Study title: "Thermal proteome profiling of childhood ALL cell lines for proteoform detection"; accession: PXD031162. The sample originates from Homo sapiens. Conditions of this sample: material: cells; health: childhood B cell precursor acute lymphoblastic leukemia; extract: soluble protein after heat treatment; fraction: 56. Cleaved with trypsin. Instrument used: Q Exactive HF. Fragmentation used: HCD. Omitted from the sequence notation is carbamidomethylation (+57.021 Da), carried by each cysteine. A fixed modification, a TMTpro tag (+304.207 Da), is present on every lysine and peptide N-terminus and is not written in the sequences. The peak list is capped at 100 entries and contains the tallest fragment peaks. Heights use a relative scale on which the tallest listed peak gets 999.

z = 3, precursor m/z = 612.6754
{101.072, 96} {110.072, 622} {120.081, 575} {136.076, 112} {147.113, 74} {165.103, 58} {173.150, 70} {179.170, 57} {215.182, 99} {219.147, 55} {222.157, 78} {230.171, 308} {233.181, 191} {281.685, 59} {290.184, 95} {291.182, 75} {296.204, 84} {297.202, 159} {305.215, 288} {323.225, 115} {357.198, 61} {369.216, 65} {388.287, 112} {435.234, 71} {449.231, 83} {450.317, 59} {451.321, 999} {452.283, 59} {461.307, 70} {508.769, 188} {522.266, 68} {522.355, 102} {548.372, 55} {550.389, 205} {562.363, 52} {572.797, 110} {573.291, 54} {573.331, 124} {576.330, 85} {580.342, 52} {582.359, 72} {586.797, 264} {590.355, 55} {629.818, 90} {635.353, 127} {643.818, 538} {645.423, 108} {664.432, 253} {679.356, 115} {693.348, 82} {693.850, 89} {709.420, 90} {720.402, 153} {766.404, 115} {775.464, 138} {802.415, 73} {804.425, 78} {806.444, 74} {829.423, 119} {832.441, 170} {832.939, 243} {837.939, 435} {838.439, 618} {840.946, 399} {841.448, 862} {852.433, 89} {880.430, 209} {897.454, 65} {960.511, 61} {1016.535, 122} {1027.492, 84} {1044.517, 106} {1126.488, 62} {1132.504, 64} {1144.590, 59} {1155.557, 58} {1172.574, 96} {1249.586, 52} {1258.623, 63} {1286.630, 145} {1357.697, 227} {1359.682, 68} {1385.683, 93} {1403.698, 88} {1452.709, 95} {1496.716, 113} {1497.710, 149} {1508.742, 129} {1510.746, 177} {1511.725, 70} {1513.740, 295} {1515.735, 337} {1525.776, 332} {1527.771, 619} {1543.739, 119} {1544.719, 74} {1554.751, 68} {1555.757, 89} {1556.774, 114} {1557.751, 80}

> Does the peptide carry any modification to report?
No modifications to list.

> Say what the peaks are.
451.321  y(1)+
550.389  y(2)+
664.432  y(3)+
461.307  b(1)+
590.355  b(2)+
369.216  b(3)++
897.454  b(4)+
449.231  b(4)++
1044.517  b(5)+
1172.574  b(6)+
586.797  b(6)++
1286.630  b(7)+
643.818  b(7)++
1385.683  b(8)+
693.348  b(8)++
775.464  y(4)-NH3+
1357.697  y(8)-H2O+
679.356  y(8)-H2O++
573.331  b(2)-NH3+
720.402  b(3)-NH3+
880.430  b(4)-NH3+
1027.492  b(5)-NH3+
1155.557  b(6)-NH3+
562.363  a(2)+
709.420  a(3)+
1144.590  a(6)+
1258.623  a(7)+
101.072  imm Q
120.081  imm F
305.215  tag ion
693.850  b(8)++ iso1

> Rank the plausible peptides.
REFCFQNVK
Certainty: very high, 99%

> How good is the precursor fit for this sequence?
Calculation gives m/z 612.6742, hence an error of +1.9 ppm.

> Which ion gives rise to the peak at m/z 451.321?
That's y(1)+ at m/z 451.321, in other words the last residue (K), charge 1+.

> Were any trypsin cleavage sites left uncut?
Uncut after R1; total 1.

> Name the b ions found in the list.
b1, b2, b3, b4, b5, b6, b7 and b8.